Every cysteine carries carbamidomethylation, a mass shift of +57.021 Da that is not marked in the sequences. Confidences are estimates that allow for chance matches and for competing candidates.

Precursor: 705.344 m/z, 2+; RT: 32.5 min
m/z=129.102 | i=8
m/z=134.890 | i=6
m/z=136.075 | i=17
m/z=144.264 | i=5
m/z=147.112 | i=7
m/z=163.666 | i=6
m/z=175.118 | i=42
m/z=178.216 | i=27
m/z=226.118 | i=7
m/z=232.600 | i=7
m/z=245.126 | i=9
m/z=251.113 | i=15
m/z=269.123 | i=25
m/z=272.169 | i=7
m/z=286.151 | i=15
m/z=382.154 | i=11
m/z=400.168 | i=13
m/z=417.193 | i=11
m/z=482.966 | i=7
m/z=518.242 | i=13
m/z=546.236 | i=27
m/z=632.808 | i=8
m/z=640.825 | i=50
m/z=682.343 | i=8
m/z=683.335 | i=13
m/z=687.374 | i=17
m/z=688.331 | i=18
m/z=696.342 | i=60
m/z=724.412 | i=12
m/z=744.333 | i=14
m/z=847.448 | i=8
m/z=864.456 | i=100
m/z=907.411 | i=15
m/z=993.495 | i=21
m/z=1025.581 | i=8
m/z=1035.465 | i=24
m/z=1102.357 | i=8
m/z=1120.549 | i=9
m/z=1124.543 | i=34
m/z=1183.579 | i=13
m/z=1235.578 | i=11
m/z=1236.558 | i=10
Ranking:
- ERMEPTYQLSR | secure
Modified residues: none
Molecular formula: C59H96N18O20S
Bond coverage: 8 of 10
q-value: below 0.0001
Protein: Syntaxin-binding protein 2 (STXBP2, Q15833)
Location: 464-474
Neutral mass: 1408.673 Da
Fragment assignments: 136.075 (imm Y), 175.118 (y_1), 245.126 (y_2-NH3), 269.123 (b_2-NH3), 286.151 (b_2), 400.168 (b_3-NH3), 417.193 (b_3), 518.242 (b_8(2+)), 546.236 (b_4), 640.825 (y_10(2+)), 696.342 (precursor-H2O(2+)), 744.333 (b_6), 864.456 (y_7), 907.411 (b_7), 993.495 (y_8), 1035.465 (b_8), 1124.543 (y_9), 1235.578 (b_10)

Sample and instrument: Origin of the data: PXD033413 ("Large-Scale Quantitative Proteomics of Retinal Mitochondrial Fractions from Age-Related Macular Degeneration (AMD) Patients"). The material is from Homo sapiens. Recorded for this sample: material: retinal pigment epithelium, organelle-enriched fraction; clinical group: early AMD (Minnesota Grading System stage 2). The digesting enzyme was trypsin. Source instrument: Orbitrap Fusion Lumos.